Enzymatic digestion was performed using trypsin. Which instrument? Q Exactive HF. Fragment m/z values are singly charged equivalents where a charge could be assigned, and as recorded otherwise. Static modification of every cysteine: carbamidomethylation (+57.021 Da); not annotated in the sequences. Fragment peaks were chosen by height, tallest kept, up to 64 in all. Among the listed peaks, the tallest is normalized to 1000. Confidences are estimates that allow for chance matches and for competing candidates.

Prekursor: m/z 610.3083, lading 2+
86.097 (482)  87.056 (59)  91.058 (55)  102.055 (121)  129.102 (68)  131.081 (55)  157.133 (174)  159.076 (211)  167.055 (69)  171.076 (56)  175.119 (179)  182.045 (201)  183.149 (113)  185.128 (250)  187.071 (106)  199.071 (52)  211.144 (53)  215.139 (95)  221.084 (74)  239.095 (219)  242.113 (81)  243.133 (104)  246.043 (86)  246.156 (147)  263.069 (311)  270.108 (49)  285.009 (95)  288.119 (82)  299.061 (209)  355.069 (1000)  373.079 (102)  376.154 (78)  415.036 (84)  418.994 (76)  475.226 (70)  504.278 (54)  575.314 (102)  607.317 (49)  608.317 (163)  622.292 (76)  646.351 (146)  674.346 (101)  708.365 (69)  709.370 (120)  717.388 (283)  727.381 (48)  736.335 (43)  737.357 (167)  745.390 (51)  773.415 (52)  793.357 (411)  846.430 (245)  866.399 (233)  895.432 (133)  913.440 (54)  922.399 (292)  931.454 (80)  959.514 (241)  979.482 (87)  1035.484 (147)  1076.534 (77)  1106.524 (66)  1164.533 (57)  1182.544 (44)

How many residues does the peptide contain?
Residues: 11.

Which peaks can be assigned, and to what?
y(1) at 175.119, y(2) at 246.156, y(4) at 475.226, y(5) at 622.292, y(6) at 736.335, y(7) at 793.357, y(8) at 922.399, y(9) at 1035.484, y(10) at 1106.524, b(2) at 185.128, b(7) at 745.390, b(7)-H2O at 727.381, a(2) at 157.133, a(7) at 717.388, imm. L/I at 86.097, imm. N at 87.056, imm. E at 102.055

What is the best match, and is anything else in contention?
LALEGNFNDAR
Est. probability: 99%
Alternative assignments: n/a